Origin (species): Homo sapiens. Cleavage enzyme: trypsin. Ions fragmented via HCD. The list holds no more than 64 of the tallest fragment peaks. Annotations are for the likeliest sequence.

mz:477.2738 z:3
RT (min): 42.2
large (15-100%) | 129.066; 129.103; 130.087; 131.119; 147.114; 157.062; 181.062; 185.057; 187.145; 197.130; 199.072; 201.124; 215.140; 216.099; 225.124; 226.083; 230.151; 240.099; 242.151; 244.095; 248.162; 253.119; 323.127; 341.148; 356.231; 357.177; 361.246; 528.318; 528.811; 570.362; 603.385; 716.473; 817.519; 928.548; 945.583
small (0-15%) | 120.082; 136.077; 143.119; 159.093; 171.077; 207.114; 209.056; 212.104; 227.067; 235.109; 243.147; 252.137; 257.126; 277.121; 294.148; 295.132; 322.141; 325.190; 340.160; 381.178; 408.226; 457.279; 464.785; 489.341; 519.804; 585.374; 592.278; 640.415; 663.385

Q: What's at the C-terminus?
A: Lysine, written K.

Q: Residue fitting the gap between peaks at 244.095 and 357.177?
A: The residue mass of leucine or isoleucine (L/I) is 113.084, which matches the gap of 113.082.

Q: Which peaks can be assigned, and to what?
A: a2 216.099, y1-H2O 129.103, y1 147.114, y5 603.385, b2-H2O 226.083, y2 248.162, y7 817.519, int LQ 242.151, b2 244.095, y9-NH3^2+ 528.811, y1-NH3 130.087, y3 361.246, y6 716.473, y9-H2O^2+ 528.318, int TI 215.140, y2-H2O 230.151, int INK 356.231, y8 945.583, int TI-CO 187.145, int TI-H2O 197.130, b3 357.177, y8-NH3 928.548, y4 489.341, int NK 243.147, b2-NH3 227.067, int TINK 457.279, y5-H2O 585.374, int QQ 257.126, y8-NH3^2+ 464.785

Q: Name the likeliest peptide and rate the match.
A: NELQQTINKLTK - high, 99%

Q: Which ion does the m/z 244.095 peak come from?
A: m/z 244.095 is labelled b2, which refers to the first 2 residues (NE), charge 1+.